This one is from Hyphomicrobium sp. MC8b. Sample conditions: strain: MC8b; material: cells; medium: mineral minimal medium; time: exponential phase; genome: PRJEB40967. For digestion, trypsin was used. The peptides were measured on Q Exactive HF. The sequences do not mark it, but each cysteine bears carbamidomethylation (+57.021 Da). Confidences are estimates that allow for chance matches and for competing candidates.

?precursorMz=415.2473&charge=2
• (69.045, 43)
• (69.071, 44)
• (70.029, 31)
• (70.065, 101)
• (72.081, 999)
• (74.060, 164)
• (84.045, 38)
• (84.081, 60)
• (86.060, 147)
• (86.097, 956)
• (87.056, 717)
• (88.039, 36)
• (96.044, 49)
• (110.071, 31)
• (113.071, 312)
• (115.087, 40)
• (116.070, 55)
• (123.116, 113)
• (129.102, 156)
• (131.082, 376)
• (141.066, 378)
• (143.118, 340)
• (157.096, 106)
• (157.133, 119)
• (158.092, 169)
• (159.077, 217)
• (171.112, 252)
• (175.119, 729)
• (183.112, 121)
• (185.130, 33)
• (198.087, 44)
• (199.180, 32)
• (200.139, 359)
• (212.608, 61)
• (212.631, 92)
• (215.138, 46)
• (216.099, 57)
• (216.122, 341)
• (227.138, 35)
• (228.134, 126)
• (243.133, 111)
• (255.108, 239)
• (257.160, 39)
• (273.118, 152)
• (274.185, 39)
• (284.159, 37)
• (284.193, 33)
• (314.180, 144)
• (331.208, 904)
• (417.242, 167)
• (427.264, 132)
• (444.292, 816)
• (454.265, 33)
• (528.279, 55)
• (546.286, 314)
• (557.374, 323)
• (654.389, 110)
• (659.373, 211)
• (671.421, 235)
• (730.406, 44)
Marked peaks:
y1 175.119
y2 274.185
y3 331.208
y4 444.292
y5 557.374
y6 671.421
b2 159.077
b3 273.118
y1-17 158.092
y2-17 257.160
y3-17 314.180
y4-17 427.264
y6-17 654.389
b2-18 141.066
b3-18 255.108
a2 131.082
int(GV-28) 129.102
int(LG-28) 143.118
int(GV) 157.096
int(LG) 171.112
int(TN-18) 198.087
int(NL-28) 200.139
int(TN) 216.099
int(NL) 228.134
imm V 72.081
imm T 74.060
imm L/I 86.097
imm N 87.056
Proposed peptide: GTNLLGVR 99%
Modified residues: none; Molecular formula: C35H64N12O11; Precursor mass error: -2.1 ppm; Explained intensity: 76%; Bonds covered: 6 of 7; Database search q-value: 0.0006; Observed mass: 828.480 Da; Residues the ladder does not order: G1-T2